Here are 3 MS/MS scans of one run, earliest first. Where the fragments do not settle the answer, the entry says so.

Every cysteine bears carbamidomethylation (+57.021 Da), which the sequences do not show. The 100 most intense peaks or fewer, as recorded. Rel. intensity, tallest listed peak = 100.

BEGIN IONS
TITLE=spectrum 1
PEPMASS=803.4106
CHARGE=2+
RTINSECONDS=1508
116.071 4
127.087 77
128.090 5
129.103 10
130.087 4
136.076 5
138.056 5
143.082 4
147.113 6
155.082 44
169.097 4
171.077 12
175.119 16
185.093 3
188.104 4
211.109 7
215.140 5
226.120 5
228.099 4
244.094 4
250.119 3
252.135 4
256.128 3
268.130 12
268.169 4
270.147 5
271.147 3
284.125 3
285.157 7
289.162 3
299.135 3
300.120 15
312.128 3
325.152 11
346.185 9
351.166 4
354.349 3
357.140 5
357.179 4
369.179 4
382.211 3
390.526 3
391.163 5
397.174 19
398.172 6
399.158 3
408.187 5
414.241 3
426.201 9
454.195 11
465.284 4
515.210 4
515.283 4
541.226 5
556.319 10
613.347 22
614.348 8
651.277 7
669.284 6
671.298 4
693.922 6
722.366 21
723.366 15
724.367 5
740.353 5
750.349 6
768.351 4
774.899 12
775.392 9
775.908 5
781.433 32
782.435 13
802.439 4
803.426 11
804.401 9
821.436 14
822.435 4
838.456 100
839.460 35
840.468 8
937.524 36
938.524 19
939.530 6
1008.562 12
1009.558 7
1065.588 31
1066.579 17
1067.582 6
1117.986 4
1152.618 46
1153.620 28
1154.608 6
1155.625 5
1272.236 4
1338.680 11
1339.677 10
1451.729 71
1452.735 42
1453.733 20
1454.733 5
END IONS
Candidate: GPP[Oxidation]GESGAVGPAGPIGNR (90%)
Mods: oxidation on P3
Calculated mass: 1604.7907 Da
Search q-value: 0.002
Organism: Cavia porcellus
Assigned peaks: 127.087: a2 | 128.090: a2 M+1 | 143.082: int(P[Oxidation]G-CO) | 155.082: b2 | 169.097: int(PA) | 171.077: int(P[Oxidation]G) | 175.119: y1 | 211.109: int(PP[Oxidation]) | 226.120: int(GPA) | 250.119: b3-H2O | 268.130: b3 | 268.169: int(GPI) | 285.157: int(IGN) | 289.162: y2 | 300.120: int(P[Oxidation]GE) | 325.152: b4 | 346.185: y3 | 382.211: int(PIGN) | 397.174: int(PP[Oxidation]GE) | 426.201: a5 | 454.195: b5 | 515.210: int(P[Oxidation]GESGA) | 541.226: b6 | 556.319: y5 | 613.347: y6 | 614.348: y6 M+1 | 651.277: b8-H2O | 669.284: b8 | 750.349: b9-H2O | 768.351: b9 | 774.899: y17²⁺ | 781.433: y8 | 782.435: y8 M+1 | 821.436: y9-NH3 | 822.435: y9-NH3 M+1 | 838.456: y9 | 839.460: y9 M+1 | 840.468: y9 M+2 | 937.524: y10 | 938.524: y10 M+1 | 939.530: y10 M+2 | 1008.562: y11 | 1009.558: y11 M+1 | 1065.588: y12 | 1152.618: y13 | 1153.620: y13 M+1 | 1338.680: y15 | 1339.677: y15 M+1 | 1451.729: y16 | 1452.735: y16 M+1 | 1453.733: y16 M+2 | 1454.733: y16 M+3

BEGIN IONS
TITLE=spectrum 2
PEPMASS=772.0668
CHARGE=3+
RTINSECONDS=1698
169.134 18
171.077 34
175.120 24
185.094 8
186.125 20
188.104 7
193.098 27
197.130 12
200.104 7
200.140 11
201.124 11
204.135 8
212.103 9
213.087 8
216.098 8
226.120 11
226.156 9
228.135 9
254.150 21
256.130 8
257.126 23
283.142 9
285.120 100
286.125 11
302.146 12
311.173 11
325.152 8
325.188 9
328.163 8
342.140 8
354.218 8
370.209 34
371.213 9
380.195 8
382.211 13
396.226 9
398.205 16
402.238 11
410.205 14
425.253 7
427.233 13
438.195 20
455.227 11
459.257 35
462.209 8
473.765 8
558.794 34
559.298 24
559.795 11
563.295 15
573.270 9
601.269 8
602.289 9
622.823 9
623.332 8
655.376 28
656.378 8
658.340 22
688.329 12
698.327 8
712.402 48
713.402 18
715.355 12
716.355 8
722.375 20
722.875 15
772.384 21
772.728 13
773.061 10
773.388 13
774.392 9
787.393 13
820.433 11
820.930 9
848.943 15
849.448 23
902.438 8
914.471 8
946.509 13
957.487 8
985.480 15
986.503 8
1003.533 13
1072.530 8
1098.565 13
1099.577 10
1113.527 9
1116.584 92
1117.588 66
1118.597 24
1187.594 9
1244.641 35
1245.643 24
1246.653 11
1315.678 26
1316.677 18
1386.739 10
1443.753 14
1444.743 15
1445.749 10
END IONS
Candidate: GYP[Oxidation]GNIGPVGAAGAP[Oxidation]GPHGPVGPTGK (65%)
Assigned peaks: 186.125: y2-H2O | 193.098: a2 | 200.104: int(GAA) | 204.135: y2 | 228.135: int(VGA) | 254.150: int(GPV) | 256.130: int(GPT) | 257.126: int(GAAG) | 285.120: int(P[Oxidation]GN) | 286.125: int(P[Oxidation]GN) M+1 | 311.173: int(GPVG) | 325.188: int(PVGA) | 382.211: int(NIGP) | 396.226: int(PVGAA) | 398.205: int(P[Oxidation]GNI) | 402.238: y4 | 455.227: int(P[Oxidation]GNIG) | 459.257: y5 | 462.209: int(P[Oxidation]GPHG) | 473.765: y10²⁺ | 558.794: y12²⁺ | 559.298: y12²⁺ M+1 | 559.795: y12²⁺ M+2 | 601.269: b6-NH3 | 622.823: y14²⁺ | 655.376: y7 | 656.378: y7 M+1 | 658.340: y15²⁺ | 712.402: y8 | 713.402: y8 M+1 | 722.375: y17²⁺ | 722.875: y17²⁺ M+1 | 820.433: y19²⁺ | 820.930: y19²⁺ M+1 | 848.943: y20²⁺ | 849.448: y9 | 946.509: y10 | 986.503: y11-NH3 | 1003.533: y11 | 1098.565: y12-H2O | 1099.577: y12-H2O M+1 | 1116.584: y12 | 1117.588: y12 M+1 | 1118.597: y12 M+2 | 1244.641: y14 | 1245.643: y14 M+1 | 1246.653: y14 M+2 | 1315.678: y15 | 1316.677: y15 M+1 | 1386.739: y16 | 1443.753: y17

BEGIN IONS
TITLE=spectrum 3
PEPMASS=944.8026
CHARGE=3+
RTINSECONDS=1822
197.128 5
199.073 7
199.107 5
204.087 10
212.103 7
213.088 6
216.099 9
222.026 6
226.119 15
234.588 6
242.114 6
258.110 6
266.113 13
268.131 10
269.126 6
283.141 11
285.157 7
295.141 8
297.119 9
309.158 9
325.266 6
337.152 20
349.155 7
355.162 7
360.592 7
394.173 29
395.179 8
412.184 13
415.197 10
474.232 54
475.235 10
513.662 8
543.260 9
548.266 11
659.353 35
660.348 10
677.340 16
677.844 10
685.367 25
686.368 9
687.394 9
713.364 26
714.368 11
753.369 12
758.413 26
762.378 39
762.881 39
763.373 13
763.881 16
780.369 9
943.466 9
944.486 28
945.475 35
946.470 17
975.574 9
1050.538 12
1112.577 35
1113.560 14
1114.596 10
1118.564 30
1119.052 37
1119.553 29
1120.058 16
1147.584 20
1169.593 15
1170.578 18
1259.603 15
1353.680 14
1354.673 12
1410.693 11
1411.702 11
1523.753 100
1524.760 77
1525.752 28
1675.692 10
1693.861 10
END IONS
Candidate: GEQGPAGPP[Oxidation]GFQGLP[Oxidation]GPSGPAGEVGKP[Oxidation]GER (35%)
Assigned peaks: 226.119: int(GPA) | 242.114: int(GPS) | 258.110: int(EQ) | 268.131: int(GPP[Oxidation]) | 283.141: int(QGP) | 297.119: b3-H2O | 355.162: int(P[Oxidation]GPS) | 412.184: int(EQGP) | 415.197: int(PP[Oxidation]GF) | 474.232: y4 | 475.235: y4 M+1 | 543.260: int(PP[Oxidation]GFQ) | 548.266: y11-NH3²⁺ | 659.353: y6 | 677.340: y14²⁺ | 677.844: y14²⁺ M+1 | 753.369: y16-H2O²⁺ | 758.413: y7 | 762.378: y16²⁺ | 762.881: y16²⁺ M+1 | 1112.577: y11 | 1118.564: y23²⁺ | 1169.593: y12 | 1259.603: y27²⁺ | 1353.680: y14 | 1354.673: y14 M+1 | 1410.693: y15 | 1411.702: y15 M+1 | 1523.753: y16 | 1524.760: y16 M+1 | 1525.752: y16 M+2 | 1693.861: y18

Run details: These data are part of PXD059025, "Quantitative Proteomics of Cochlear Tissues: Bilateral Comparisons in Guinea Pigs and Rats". Species listed for the study: Rattus norvegicus and Cavia porcellus. Whole cochlea protein extraction, SDS-PAGE separation (about 90 µg protein), in-gel trypsin digestion of gel slices; nanoLC (UltiMate 3000) on Q Exactive Orbitrap, data-dependent top-10 MS/MS, label-free. Protease used: trypsin. The instrument in this experiment was Q Exactive; ions were fragmented by HCD.